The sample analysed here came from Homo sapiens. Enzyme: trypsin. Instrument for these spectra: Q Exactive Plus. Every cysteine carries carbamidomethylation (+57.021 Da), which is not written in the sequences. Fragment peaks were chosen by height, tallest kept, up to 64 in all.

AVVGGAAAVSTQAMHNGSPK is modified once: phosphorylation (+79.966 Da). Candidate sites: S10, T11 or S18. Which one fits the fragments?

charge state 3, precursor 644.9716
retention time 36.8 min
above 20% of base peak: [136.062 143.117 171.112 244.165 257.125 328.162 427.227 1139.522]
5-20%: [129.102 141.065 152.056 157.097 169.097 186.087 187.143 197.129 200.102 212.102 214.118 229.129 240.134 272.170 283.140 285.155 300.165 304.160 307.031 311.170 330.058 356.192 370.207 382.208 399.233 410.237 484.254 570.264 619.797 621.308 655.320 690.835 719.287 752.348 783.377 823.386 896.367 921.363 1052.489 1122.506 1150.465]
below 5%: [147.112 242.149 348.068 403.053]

The assignment to S18 agrees with y6 at 719.287 and y8 at 921.363, while the assignment to T11 does not. The ion evidence from y6 at 719.287, y8 at 921.363 and y10 at 1150.465 matches a modified S18 and not a modification on S10. The modification sits at S18, so the peptide is AVVGGAAAVSTQAMHNGS[+79.9663]PK.

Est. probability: 99%
Fragment matches: y1 at 147.112 | y2 at 244.165 | y6 at 719.287 | y8 at 921.363 | y10 at 1150.465 | b2 at 171.112 | y1-H2O at 129.102 | y3-H3PO4 2+ at 157.097 | y4-H3PO4 at 370.207 | y5-H3PO4 at 484.254 | y6-H3PO4 at 621.308 | y7-H3PO4 at 752.348 | y8-H3PO4 at 823.386 | y10-H3PO4 at 1052.489 | y11-H3PO4 at 1139.522 | y11-H3PO4 2+ at 570.264 | y12-H3PO4 2+ at 619.797 | y13-H3PO4 2+ at 655.320 | y14-H3PO4 2+ at 690.835 | y17-H3PO4 2+ at 783.377 | a2 at 143.117 | internal-GGA at 186.087 | internal-QA at 200.102 | internal-VGG at 214.118 | internal-AAV at 242.149 | internal-GGAA at 257.125 | internal-VGGA at 285.155